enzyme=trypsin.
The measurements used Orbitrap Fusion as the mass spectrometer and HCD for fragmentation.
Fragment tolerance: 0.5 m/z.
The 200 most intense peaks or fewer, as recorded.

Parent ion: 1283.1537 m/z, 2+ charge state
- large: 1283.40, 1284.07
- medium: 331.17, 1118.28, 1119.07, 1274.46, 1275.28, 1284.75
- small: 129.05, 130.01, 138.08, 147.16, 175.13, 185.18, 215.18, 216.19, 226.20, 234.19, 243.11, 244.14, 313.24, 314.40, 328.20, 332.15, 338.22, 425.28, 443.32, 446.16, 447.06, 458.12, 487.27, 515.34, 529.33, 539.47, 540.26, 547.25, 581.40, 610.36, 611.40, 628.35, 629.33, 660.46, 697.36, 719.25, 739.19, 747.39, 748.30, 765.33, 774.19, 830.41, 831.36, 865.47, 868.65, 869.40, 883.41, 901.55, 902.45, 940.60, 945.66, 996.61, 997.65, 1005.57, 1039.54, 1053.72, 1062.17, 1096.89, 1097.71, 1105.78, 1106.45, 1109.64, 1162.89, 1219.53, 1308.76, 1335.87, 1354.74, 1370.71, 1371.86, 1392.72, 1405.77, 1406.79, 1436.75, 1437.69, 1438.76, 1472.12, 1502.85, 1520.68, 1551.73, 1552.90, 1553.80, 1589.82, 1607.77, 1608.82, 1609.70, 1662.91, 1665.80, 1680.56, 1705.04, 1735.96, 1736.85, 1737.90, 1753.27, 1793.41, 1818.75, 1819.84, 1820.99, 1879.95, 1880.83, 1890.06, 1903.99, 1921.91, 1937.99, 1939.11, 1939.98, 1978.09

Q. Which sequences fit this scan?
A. ELISNASDALDKIRYESLTDPSK 99%

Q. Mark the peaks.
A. 147.16 y1 +K | 234.19 y2 +S | 331.17 y3 +P | 446.16 y4 +D | 547.25 y5 +T | 660.46 y6 +L | 747.39 y7 +S | 1039.54 y9 +YE | 1308.76 y11 +IR | 1436.75 y12 +K | 1735.96 y15 +ALD | 868.65 y15++ | 1062.17 y19++ | 1105.78 y20++ +S | 243.11 b2 +EL | 443.32 b4 +IS | 628.35 b6 +NA | 830.41 b8 +SD | 901.55 b9 +A | 1370.71 b13 | 1118.28 b20++ | 129.05 y1-H2O | 313.24 y3-H2O | 338.22 b3-H2O | 425.28 b4-H2O | 610.36 b6-H2O | 883.41 b9-H2O | 215.18 a2 | 328.20 a3 | 1274.46 precursor-H2O++ | 447.06 y4 13C | 611.40 b6-H2O 13C | 629.33 b6 13C | 748.30 y7 13C | 831.36 b8 13C | 1371.86 b13 13C | 1437.69 y12 13C | 1736.85 y15 13C